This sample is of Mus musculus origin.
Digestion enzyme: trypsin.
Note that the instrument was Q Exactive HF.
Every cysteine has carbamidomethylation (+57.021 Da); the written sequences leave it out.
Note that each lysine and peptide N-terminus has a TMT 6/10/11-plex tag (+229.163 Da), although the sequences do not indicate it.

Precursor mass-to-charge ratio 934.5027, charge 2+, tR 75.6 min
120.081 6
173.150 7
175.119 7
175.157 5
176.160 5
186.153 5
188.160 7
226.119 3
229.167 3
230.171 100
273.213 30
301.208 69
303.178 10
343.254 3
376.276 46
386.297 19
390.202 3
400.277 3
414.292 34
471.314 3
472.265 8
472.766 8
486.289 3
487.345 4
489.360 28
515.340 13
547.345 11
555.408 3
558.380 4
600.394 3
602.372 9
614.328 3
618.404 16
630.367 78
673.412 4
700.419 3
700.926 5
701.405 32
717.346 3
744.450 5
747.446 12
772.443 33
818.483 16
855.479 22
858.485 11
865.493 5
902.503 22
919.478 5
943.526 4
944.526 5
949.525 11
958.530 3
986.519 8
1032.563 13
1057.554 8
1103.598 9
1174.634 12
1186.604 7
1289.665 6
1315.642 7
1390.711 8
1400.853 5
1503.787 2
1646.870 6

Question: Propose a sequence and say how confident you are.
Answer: {"AITDAAM[Oxidation]MAEELK": 0.99}

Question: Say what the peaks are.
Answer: 230.171 -> intact tag, 273.213 -> a1, 301.208 -> b1, 376.276 -> y1, 386.297 -> a2, 414.292 -> b2, 487.345 -> a3, 489.360 -> y2, 515.340 -> b3, 600.394 -> y3-H2O, 602.372 -> a4, 618.404 -> y3, 630.367 -> b4, 673.412 -> a5, 701.405 -> b5, 744.450 -> a6, 747.446 -> y4, 772.443 -> b6, 818.483 -> y5, 855.479 -> b7-CH4SO, 902.503 -> precursor-CH4SO²⁺, 919.478 -> b7, 949.525 -> y6, 986.519 -> b8-CH4SO, 1032.563 -> y7-CH4SO, 1057.554 -> b9-CH4SO, 1103.598 -> y8-CH4SO, 1174.634 -> y9-CH4SO, 1186.604 -> b10-CH4SO, 1289.665 -> y10-CH4SO, 1315.642 -> b11-CH4SO, 1390.711 -> y11-CH4SO, 1503.787 -> y12-CH4SO